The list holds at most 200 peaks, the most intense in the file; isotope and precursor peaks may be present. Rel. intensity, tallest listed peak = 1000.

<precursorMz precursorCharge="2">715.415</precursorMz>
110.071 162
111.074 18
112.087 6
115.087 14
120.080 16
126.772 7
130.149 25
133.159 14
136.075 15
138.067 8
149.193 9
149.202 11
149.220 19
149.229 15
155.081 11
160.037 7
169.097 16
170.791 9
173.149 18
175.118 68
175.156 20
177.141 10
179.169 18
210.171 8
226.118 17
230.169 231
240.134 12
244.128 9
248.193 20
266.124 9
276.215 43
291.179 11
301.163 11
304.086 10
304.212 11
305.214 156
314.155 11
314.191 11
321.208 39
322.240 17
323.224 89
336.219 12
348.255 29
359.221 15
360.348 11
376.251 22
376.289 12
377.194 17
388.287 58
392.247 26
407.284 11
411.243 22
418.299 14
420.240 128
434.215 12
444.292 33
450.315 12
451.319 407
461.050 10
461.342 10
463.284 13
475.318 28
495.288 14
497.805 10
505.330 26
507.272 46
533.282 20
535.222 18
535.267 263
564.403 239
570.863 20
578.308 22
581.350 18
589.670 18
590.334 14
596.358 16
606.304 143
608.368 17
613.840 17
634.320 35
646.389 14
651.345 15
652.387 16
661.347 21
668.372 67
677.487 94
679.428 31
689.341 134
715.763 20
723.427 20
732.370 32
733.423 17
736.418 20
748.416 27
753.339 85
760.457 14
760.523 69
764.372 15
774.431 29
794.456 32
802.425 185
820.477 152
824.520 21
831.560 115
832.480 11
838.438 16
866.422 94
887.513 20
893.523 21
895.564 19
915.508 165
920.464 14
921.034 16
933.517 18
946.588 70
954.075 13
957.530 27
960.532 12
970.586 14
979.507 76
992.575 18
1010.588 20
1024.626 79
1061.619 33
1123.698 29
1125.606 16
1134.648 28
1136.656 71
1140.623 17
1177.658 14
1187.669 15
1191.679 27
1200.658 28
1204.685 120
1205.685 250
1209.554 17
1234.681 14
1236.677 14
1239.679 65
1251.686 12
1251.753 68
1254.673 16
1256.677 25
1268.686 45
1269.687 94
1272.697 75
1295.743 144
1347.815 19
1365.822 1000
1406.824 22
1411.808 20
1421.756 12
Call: (tmtpro)-DDAM(ox)LLK(tmtpro) 99%
Mods: a TMTpro tag on the N-terminus, oxidation on M4 and a TMTpro tag on K7; Formula: C50[13C]14H110N10[15N]4O19S; Calculated mass: 1428.8143 Da; Measured neutral mass: 1428.815 Da
Assigned peaks:
mz,ion
451.319,y1
564.403,y2
677.487,y3
824.520,y4
895.564,y5
1010.588,y6
420.240,b1
535.267,b2
606.304,b3
753.339,b4
866.422,b5
979.507,b6
760.523,y4-CH4SO
831.560,y5-CH4SO
946.588,y6-CH4SO
992.575,y6-H2O
689.341,b4-CH4SO
802.425,b5-CH4SO
915.508,b6-CH4SO
392.247,a1
507.272,a2
578.308,a3
305.214,tag ion

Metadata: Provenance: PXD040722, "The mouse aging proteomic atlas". Source organism: Mus musculus. Conditions of this sample: strain: C57BL/6J; genotype: wild type; mixed in run: ages 6, 15, 24 and 30 months. Proteins were subjected to digestion with trypsin. MS/MS acquired on Orbitrap Fusion Lumos.